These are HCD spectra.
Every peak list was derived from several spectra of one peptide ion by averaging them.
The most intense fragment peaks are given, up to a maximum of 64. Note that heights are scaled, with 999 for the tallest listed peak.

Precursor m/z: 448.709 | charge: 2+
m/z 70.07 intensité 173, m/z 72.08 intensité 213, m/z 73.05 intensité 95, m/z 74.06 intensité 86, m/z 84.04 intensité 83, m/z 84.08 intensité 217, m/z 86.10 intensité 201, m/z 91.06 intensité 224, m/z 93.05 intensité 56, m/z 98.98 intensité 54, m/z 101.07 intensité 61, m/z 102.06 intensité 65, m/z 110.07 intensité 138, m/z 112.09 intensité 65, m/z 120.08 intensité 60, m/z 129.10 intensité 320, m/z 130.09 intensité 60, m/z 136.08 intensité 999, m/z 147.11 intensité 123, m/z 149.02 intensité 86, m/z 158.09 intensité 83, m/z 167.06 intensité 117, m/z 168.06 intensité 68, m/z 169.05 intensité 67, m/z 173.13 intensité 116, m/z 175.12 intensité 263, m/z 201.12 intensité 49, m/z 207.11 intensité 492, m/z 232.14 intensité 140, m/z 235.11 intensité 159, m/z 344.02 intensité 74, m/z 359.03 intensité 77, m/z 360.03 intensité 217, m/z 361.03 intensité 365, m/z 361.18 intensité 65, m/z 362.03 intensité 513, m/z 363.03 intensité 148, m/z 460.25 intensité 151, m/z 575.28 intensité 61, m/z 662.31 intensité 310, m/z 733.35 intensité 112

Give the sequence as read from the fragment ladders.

In neutral form, the 2+ precursor at m/z 448.709 has a mass of 895.403 Da.

The y series goes from the C-terminus, and its starting value is water plus a proton (19.018):
y1 175.12: +156.10 = R
y2 232.14: +57.02 = G
y3 361.18: +129.04 = E
y4 460.25: +99.07 = V
y5 575.28: +115.03 = D
y6 662.31: +87.03 = S
y7 733.35: +71.04 = A
MH+ minus the last y ion: 163.06 = Y

The peptide matched here is YASDVEGR; its mass is calculated as 895.404 Da.

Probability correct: 0.99
Annotated peaks:
Imm-V: 72.08
Imm-E-H2O: 84.04
Imm-E: 102.06
Imm-R-NH3: 112.09
Imm-Y: 136.08
y1-NH3: 158.09
y1: 175.12
a2: 207.11
y2: 232.14
b2: 235.11
y3: 361.18
y4: 460.25
y5: 575.28
y6: 662.31
y7: 733.35